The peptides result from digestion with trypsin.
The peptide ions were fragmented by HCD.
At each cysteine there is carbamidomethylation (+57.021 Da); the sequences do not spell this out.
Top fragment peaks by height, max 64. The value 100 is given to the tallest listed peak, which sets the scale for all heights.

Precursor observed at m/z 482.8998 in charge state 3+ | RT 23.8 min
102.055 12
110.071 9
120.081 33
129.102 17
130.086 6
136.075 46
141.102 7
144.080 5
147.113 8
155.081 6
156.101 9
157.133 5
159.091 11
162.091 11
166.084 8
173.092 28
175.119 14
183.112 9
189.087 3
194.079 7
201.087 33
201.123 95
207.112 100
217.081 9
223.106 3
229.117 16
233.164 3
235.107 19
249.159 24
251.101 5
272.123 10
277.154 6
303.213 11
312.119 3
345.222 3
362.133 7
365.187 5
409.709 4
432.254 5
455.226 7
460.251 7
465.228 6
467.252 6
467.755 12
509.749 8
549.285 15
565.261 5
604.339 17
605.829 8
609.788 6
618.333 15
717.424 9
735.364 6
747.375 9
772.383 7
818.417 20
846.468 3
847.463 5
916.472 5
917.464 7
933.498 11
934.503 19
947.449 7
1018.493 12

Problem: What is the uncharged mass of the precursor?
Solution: With 1.00728 as the proton mass, (m/z − 1.00728) × 3 = 1445.678 Da.

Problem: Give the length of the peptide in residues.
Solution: It contains 12 residues.

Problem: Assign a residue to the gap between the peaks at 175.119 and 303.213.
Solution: The gap is 128.094, which matches lysine (K), residue mass 128.095.

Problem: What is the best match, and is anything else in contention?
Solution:
- DIAEAEAEWEKR (confidence 99%)

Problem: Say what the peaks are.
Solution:
201.123  a2
818.417  y6
229.117  b2
618.333  y4
175.119  y1
1018.493  y8
102.055  E immonium
159.091  W immonium
303.213  y2
272.123  internal-AEA
747.375  y5
509.749  y8++
947.449  y7
465.228  y7-H2O++
609.788  y10++
365.187  y5-H2O++
432.254  y3
565.261  y9-H2O++
409.709  y6++

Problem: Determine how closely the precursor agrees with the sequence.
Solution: Calculated m/z 482.9002 implies an error of -0.8 ppm.

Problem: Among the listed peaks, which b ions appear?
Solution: b2.